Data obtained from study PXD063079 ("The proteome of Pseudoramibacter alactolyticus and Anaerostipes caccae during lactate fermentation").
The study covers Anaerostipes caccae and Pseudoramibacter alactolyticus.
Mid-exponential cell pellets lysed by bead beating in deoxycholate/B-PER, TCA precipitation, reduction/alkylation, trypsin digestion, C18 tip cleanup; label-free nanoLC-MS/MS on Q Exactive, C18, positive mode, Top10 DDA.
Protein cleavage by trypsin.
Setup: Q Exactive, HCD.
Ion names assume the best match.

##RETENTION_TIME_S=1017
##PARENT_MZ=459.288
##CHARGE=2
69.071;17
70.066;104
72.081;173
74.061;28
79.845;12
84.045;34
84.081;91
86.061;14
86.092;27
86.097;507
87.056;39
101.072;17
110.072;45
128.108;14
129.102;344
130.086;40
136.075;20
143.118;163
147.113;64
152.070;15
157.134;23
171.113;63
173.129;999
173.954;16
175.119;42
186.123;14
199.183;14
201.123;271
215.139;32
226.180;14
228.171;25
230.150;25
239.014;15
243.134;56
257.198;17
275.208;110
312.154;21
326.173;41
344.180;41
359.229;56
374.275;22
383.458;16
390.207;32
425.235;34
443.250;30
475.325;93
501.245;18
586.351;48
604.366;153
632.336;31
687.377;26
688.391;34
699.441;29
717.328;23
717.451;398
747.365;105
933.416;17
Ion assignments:
a2	173.129
imm(L/I)	86.097
y6	717.451
y1-H2O	129.102
b2	201.123
imm(V)	72.081
y5	604.366
y2	275.208
y4	475.325
imm(K-NH3)	84.081
y1	147.113
y6²⁺	359.229
int(IE)	243.134
y5-H2O	586.351
int(IET)	344.180
int(IET-H2O)	326.173
y1-NH3	130.086
b4-H2O	425.235
imm(E-H2O)	84.045
int(IE-CO)	215.139
b4	443.250
y6-H2O	699.441
imm(T)	74.061
int(VK)	228.171
y3	374.275
y2-H2O	257.198
Peptide call: SIIETVKK
Match probability: 99%
Alternatives: none
Elemental formula: C41H76N10O13
Source protein: Small ribosomal subunit protein uS10 (rpsJ, B0MGT6)
Taxon: Anaerostipes caccae
Measured neutral mass: 916.561 Da